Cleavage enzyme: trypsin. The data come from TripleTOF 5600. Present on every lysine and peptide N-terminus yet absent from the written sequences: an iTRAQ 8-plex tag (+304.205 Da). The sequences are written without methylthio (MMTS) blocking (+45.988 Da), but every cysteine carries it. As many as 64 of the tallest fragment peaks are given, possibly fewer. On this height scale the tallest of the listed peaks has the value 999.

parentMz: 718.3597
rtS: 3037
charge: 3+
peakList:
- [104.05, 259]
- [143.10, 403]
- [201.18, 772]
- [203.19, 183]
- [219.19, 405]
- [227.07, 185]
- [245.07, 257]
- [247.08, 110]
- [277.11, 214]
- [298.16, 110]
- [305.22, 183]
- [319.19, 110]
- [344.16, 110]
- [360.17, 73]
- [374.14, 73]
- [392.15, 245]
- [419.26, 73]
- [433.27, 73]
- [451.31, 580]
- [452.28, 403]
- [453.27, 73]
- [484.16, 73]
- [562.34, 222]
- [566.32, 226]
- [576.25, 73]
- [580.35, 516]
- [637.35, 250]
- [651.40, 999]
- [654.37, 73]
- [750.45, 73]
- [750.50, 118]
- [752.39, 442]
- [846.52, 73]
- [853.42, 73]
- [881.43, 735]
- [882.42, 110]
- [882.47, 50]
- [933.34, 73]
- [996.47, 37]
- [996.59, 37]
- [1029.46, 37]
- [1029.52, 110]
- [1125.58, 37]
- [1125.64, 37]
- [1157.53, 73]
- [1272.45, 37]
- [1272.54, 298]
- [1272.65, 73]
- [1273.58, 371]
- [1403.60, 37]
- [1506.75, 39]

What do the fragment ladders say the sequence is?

Neutral mass 2152.057 Da (precursor m/z 718.3597, 3+).

Reading the y ions from the C-terminus, with water plus a proton (19.018) as the start:
y1 451.31: +432.29 = K(+304.21)
y2 580.35: +129.04 = E
y3 651.40: +71.05 = A
y4 750.45: +99.05 = V
y? 1125.58: +375.13 = a stretch that the mass alone does not identify
y? 1272.65: +147.07 = F
The whole peptide (MH+) lies 880.41 above the last y ion, matching a stretch that the mass alone does not identify

b ladder as read from the N-terminus, with a proton (1.007) as the base:
b1 452.28: +451.27 = F with the terminal +304.21
b2 566.32: +114.04 = N
b3 637.35: +71.03 = A
b4 752.39: +115.04 = D
b5 881.43: +129.04 = E
b7 1157.53: +276.10 = a gap (could be E + F, in either order)
b8 1272.54: +115.01 = D
b9 1403.60: +131.06 = M

Given the precursor mass, the b ion at 1157.53 and the y ion at 1125.58 break bonds that are 129.04 apart: E

FNADEFEDMVAEK, calculated mass 2152.061 Da, is the peptide that was matched.

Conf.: confident
Annotation:
immonium M: 104.05
int. EF: 277.11
y1: 451.31
b1: 452.28
y2-H2O: 562.34
b2: 566.32
y2: 580.35
b3: 637.35
y3: 651.40
y4: 750.45
b4: 752.39
b5: 881.43
y7: 1125.58
b7: 1157.53
b8: 1272.54
y8: 1272.65
b9: 1403.60